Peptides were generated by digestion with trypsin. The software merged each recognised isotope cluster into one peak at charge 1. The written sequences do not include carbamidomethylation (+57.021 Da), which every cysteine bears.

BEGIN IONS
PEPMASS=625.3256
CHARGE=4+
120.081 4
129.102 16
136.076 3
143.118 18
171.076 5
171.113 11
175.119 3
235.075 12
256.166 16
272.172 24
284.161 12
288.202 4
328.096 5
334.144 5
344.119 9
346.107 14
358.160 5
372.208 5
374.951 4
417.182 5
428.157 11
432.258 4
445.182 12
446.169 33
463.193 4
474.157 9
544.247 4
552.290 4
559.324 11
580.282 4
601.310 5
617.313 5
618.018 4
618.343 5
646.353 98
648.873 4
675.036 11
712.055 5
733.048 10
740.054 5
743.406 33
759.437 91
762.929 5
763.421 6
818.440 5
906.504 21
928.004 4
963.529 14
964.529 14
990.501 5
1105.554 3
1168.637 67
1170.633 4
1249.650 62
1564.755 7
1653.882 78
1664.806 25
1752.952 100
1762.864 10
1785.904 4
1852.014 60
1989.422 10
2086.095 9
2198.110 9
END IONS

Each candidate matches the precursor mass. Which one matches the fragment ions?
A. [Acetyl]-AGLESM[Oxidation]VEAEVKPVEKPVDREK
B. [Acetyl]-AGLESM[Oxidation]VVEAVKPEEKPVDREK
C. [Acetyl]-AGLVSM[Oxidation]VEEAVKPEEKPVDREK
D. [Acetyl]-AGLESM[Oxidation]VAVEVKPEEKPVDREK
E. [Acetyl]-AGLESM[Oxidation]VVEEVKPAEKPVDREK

Choose E, [Acetyl]-AGLESM[Oxidation]VVEEVKPAEKPVDREK. Count the b and y ions that match: 10 for A, 12 for B, 8 for C, 10 for D and 14 for E.

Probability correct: 99%
Ions assigned: 129.102 [y1-H2O], 143.118 [int. GL-CO], 171.076 [b2], 171.113 [int. GL], 235.075 [int. SM[Oxidation]], 256.166 [a3], 284.161 [b3], 334.144 [int. SM[Oxidation]V], 358.160 [int. VEE], 372.208 [y6++], 432.258 [y3], 618.018 [y16+++], 646.353 [y5], 648.873 [y11++], 743.406 [y6], 762.929 [y13++], 818.440 [y14-H2O++], 1168.637 [y10], 1249.650 [precursor++], 1653.882 [y14], 1752.952 [y15], 1852.014 [y16], 2086.095 [y18], 2198.110 [y19-NH3]